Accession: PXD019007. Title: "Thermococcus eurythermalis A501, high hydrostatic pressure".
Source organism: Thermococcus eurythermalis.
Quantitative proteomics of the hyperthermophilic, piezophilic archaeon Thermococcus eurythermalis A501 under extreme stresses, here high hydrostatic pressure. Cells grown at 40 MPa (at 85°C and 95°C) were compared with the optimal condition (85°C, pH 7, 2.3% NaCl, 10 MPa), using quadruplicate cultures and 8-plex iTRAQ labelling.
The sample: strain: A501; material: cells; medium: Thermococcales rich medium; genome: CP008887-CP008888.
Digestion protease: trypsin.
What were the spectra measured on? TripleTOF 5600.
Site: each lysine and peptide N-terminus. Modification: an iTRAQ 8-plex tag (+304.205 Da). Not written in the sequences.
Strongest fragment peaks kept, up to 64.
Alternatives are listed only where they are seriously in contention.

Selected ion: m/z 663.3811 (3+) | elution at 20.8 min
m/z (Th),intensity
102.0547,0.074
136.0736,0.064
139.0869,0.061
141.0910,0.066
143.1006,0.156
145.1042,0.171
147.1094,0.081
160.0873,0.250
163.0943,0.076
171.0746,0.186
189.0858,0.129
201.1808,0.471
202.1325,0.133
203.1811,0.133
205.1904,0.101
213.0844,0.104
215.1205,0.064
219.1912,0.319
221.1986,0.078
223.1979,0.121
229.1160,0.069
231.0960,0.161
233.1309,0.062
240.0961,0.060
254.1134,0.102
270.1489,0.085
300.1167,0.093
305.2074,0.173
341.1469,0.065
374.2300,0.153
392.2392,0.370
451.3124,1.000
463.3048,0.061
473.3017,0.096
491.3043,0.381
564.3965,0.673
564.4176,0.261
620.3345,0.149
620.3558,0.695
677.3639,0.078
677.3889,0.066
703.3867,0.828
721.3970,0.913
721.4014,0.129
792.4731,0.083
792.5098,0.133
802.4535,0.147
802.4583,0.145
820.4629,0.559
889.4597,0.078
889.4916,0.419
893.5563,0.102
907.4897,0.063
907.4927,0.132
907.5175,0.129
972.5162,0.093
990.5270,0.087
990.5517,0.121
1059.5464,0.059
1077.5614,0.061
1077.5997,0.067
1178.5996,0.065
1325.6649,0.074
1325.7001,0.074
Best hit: SVETVSTSTEVLK (confident)
Modified residues: only the fixed ones
Molecular formula: C72[13C]14H150N20[15N]2O30
Calculated mass: 1987.1299 Da
Precursor mass error: -4.2 ppm
Explained intensity: 57%
Labelled peaks:
102.05 imm E
171.07 internal-ST-H2O
189.09 internal-ST
213.08 internal-ET-H2O
229.12 internal-VE
231.10 internal-ET
305.21 cleaved tag
392.24 b1
451.31 y1
463.30 a2
473.30 b2-H2O
491.30 b2
564.40 y2
620.36 b3
703.39 b4-H2O
721.40 b4
792.47 a5
792.51 y4
802.46 b5-H2O
820.46 b5
889.49 b6-H2O
893.56 y5
907.49 b6
990.55 b7-H2O
1077.56 b8-H2O
1178.60 b9-H2O
1325.66 b10